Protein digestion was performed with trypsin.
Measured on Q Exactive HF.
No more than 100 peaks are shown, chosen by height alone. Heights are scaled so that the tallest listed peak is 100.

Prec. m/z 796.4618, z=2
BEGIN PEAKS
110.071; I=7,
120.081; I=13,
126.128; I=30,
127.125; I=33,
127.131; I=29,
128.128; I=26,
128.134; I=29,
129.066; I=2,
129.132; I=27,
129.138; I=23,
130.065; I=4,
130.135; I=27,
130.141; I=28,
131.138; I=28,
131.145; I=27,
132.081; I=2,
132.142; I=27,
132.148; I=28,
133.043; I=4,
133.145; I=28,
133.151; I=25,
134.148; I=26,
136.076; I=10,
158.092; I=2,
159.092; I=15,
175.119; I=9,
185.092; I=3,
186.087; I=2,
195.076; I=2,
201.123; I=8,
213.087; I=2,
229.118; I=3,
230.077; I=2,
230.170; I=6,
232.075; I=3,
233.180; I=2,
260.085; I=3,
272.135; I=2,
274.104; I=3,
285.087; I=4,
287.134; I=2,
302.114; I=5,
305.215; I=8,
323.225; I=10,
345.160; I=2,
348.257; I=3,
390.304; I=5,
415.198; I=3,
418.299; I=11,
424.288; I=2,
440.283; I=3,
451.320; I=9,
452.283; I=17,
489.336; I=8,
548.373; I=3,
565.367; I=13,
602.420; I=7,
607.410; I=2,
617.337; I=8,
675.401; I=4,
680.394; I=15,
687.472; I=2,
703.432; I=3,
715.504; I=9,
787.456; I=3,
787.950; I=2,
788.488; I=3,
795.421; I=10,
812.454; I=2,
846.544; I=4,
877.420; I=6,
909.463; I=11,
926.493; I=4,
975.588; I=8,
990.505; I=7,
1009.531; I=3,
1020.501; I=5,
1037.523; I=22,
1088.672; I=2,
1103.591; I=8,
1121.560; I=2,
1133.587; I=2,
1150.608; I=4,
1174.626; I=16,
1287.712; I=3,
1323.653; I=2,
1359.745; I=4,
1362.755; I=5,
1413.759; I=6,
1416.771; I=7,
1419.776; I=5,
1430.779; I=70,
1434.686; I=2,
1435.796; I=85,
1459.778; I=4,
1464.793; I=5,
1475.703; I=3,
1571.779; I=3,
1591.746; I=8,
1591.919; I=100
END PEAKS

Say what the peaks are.
126.128 [tag reporter], 127.125 [tag reporter], 127.131 [tag reporter], 128.128 [tag reporter], 128.134 [tag reporter], 129.132 [tag reporter], 129.138 [tag reporter], 130.135 [tag reporter], 130.141 [tag reporter], 131.138 [tag reporter], 131.145 [tag reporter], 132.142 [tag reporter], 132.148 [tag reporter], 133.145 [tag reporter], 133.151 [tag reporter], 134.148 [tag reporter], 158.092 [y1-NH3], 175.119 [y1], 272.135 [y2-NH3], 305.215 [cleaved tag], 390.304 [a1], 418.299 [b1], 489.336 [b2], 602.420 [b3], 617.337 [y5], 715.504 [b4], 787.456 [precursor-H2O 2+], 846.544 [b5], 877.420 [y7], 975.588 [b6], 990.505 [y8], 1088.672 [b7], 1103.591 [y9], 1174.626 [y10], 1591.919 [precursor]

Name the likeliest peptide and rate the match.
[TMTpro]-LALLMELSQNR
Conf.: confident, 99%